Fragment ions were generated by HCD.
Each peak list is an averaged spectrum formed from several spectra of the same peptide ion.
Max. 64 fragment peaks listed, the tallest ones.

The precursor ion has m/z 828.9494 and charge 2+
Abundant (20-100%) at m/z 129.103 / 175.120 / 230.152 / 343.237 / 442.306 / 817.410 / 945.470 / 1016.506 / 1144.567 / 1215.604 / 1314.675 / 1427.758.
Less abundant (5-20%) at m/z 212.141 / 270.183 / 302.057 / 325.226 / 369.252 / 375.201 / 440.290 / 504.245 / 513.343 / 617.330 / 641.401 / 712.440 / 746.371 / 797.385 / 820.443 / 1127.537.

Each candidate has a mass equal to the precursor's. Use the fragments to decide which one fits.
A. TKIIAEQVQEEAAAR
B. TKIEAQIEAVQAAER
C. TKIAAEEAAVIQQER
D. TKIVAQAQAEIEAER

D (TKIVAQAQAEIEAER). Matched b and y fragment ions: 5 for A, 6 for B, 5 for C and 18 for D.

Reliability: secure
Matched peaks: y11 = 1215.604; y12 = 1314.675; b2 = 230.152; y9 = 1016.506; y10 = 1144.567; b3 = 343.237; y13 = 1427.758; y8 = 945.470; b4 = 442.306; y7 = 817.410; y1 = 175.120; b3-H2O = 325.226; b5 = 513.343; y3 = 375.201; y6 = 746.371; y5 = 617.330; prec-NH3++ = 820.443; b2-H2O = 212.141; y10-NH3 = 1127.537; b6 = 641.401; y4 = 504.245; b7 = 712.440